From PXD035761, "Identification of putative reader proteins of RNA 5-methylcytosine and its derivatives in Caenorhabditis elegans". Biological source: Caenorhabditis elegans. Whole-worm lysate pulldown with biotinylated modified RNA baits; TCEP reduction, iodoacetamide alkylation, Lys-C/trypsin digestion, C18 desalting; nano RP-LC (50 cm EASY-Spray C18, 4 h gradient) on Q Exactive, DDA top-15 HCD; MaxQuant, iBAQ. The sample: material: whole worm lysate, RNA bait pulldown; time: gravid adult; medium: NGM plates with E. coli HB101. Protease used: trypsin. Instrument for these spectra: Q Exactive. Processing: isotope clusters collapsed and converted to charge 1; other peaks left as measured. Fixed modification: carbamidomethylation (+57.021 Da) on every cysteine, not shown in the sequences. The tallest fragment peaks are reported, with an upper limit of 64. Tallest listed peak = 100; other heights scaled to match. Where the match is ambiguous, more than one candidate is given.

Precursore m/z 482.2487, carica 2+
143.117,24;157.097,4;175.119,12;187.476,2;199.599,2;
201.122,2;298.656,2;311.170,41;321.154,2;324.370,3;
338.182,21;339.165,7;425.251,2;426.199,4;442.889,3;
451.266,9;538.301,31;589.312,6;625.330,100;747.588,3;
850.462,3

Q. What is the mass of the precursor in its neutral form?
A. 962.483 Da, obtained as 2 × (m/z − 1.00728).

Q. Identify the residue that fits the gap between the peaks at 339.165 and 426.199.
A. Peak-to-peak difference 87.034; matches serine (S), residue mass 87.032.

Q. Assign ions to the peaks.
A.
175.119 → y1
338.182 → y2
451.266 → y3
538.301 → y4
625.330 → y5
339.165 → b4
426.199 → b5
321.154 → b4-H2O
311.170 → a4
201.122 → internal IS

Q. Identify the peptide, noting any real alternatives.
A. [Gln->pyro-Glu]-QGGISSIYR
How sure: 0.99

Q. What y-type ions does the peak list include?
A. y1, y2, y3, y4 and y5.

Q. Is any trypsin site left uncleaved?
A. None were missed.

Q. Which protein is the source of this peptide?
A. Protein dif-1 (dif-1, Q27257), residues 159 to 167.